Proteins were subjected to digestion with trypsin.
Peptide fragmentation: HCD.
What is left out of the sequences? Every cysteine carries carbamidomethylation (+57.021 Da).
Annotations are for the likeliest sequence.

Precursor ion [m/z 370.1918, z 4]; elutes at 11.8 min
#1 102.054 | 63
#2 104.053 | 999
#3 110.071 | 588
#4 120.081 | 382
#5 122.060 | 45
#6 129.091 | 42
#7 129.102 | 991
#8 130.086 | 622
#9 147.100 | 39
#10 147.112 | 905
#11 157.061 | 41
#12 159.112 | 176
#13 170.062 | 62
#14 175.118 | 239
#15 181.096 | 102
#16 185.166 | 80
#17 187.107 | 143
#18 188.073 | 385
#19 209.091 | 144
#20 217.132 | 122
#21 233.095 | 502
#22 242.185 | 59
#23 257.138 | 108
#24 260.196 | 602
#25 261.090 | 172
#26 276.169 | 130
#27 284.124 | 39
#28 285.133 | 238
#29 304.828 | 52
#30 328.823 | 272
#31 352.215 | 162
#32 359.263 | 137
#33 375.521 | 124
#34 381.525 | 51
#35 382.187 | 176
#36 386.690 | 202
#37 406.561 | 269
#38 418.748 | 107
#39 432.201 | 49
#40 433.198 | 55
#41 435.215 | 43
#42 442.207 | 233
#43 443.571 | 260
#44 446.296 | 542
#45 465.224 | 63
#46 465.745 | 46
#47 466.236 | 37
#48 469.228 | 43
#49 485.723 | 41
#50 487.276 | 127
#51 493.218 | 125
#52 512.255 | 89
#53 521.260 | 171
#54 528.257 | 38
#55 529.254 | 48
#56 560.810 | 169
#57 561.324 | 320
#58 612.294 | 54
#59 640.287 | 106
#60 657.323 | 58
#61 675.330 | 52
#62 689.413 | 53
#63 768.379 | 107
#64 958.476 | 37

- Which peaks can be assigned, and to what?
  - y1 +K, 147.112
- y2 +I, 260.196
- y3 +V, 359.263
- y4 +S, 446.296
- y5 +N(+0.98), 561.324
- y6 +K, 689.413
- y7++ +F, 418.748
- y8++ +H, 487.276
- y9++ +F, 560.810
- y10+++ +P, 406.561
- b2 +ME, 261.090
- y1-H2O, 129.102
- y1-NH3, 130.086
- y2-H2O, 242.185
- b11-H2O++, 657.323
- a2, 233.095
- internal SV-CO, 159.112
- internal SV, 187.107
- internal FH-CO, 257.138
- internal FK, 276.169
- internal FH, 285.133
- internal PFH, 382.187
- internal FHF, 432.201
- internal HFKN(+0.98), 528.257
- internal PFHF, 529.254
- E immonium, 102.054
- M immonium, 104.053
- H immonium, 110.071
- F immonium, 120.081

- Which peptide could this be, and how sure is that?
  MEPFHFKN(+0.98)SVIK - 99%

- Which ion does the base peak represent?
  The peak at m/z 104.053 is M immonium: the immonium ion of methionine.

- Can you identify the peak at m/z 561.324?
  That peak, m/z 561.324, is y5: the last 5 residues (NSVIK), charge 1+.

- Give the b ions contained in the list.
  b2.

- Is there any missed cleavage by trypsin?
  1: after K7.